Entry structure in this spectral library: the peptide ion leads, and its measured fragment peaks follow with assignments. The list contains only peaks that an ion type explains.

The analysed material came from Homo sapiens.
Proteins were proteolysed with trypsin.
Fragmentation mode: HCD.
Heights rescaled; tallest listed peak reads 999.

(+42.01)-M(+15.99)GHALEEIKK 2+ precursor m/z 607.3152
110.071   342 "immonium H"
129.102   999 "y1-H2O"
130.086   230 "y1-NH3"
147.113   355 "y1"
209.103   137 "HA internal"
275.206   330 "y2"
384.131   98 "b3"
388.290   138 "y3"
443.215   136 "ALEE internal"
455.170   392 "b4"
484.283   869 "y8++"
517.334   81 "y4"
568.252   110 "b5"
646.380   153 "y5"
697.298   249 "b6"
759.456   495 "y6"
826.334   312 "b7"
830.499   675 "y7"
939.439   95 "b8"
Probability: 0.99

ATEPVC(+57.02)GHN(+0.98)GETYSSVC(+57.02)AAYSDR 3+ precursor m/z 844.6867
133.043   74 "immonium C(cam)"
136.076   325 "immonium Y"
145.097   105 "a2"
155.082   411 "b2-H2O"
173.092   121 "b2"
175.119   280 "y1"
232.075   74 "C(+57.02)A internal"
284.124   248 "b3-H2O"
355.117   78 "C(+57.02)GH internal"
357.160   85 "PVC(+57.02) internal"
377.178   186 "y3"
540.241   257 "y4"
551.240   135 "PVC(+57.02)GH internal"
611.281   265 "y5"
666.265   153 "PVC(+57.02)GHN(+0.98) internal"
682.317   470 "y6"
842.346   999 "y7"
941.414   268 "y8"
1028.452   236 "y9"
1115.480   271 "y10"
1115.963   152 "y20++"
1116.471   342 "y20++ isotope"
1236.507   71 "b12-H2O"
1278.546   74 "y11"
1279.542   77 "y11 isotope"
1379.589   73 "y12"
1565.641   99 "y14"
1573.630   60 "b15-H2O"
1680.685   127 "y15"
Probability: 0.99

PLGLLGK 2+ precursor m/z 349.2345
129.103   300 "y1-H2O"
130.087   149 "y1-NH3"
143.118   59 "LG-CO internal"
147.113   173 "y1"
171.113   89 "LG internal"
183.150   904 "a2"
186.124   152 "y2-H2O"
187.108   40 "y2-NH3"
199.181   14 "LL-CO internal"
204.135   636 "y2"
211.144   198 "b2"
227.176   15 "LL internal"
268.166   231 "b3"
284.197   300 "LGL internal"
299.208   18 "y3-H2O"
317.219   488 "y3"
341.218   84 "GLLG internal"
353.255   167 "a4"
381.250   137 "b4"
397.283   29 "LGLL internal"
430.304   93 "y4"
466.341   27 "a5"
487.325   999 "y5"
494.332   14 "b5"
600.409   741 "y6"
Probability: 0.99